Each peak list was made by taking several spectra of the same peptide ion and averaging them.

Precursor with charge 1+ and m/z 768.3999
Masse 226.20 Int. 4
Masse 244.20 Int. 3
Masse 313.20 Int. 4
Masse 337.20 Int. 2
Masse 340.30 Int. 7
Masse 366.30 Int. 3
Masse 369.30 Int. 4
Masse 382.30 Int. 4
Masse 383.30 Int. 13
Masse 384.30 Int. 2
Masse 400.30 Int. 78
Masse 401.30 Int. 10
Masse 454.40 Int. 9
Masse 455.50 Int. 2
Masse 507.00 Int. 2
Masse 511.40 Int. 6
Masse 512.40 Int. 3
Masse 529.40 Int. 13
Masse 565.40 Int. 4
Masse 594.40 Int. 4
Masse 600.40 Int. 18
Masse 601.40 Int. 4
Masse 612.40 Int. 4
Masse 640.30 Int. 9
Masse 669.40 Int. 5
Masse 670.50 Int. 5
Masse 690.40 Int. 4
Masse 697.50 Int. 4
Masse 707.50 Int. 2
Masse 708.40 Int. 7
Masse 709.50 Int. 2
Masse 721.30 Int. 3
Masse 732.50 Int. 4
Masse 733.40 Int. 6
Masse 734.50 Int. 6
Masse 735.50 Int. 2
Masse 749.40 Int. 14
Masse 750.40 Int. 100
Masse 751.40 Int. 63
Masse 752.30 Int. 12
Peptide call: APAEPQR
Certainty: near certain
Also possible: none
Elemental formula: C32H53N11O11; Protein match: Dihydrolipoyl dehydrogenase (lpdA, P0A9P0); Protein's organism: Escherichia coli; Residues whose order the peaks leave open: A1-P2, P5-R7
What each peak is:
400.30	y3
529.40	y4
600.40	y5
383.30	y3-NH3
750.40	p-H2O
384.30	y3-NH3 M+1
401.30	y3 M+1
601.40	y5 M+1

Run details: The sample analysed here came from Escherichia coli. Fragmentation technique: CID. MS2 resolution: low (0.5 m/z tolerance).